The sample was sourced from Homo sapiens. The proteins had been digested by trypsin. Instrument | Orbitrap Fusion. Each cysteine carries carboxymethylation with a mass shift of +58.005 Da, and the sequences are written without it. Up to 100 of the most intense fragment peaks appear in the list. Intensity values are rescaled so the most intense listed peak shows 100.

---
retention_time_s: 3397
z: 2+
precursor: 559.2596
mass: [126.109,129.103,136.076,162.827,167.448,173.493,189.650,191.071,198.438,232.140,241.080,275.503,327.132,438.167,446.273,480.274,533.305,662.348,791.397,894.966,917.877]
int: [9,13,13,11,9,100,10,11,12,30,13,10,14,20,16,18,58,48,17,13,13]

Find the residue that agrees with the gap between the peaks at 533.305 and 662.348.
The two peaks differ by 129.043; this matches glutamate (E), residue mass 129.043.

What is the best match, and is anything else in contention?
- [Gln->pyro-Glu]-QNTEESTIGR (confidence 99%)

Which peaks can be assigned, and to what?
232.140	y2
327.132	b3
438.167	b4-H2O
446.273	y4
533.305	y5
662.348	y6
791.397	y7

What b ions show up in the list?
b3.

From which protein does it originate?
Zinc transporter ZIP10 (SLC39A10, Q9ULF5), residues 534 to 543.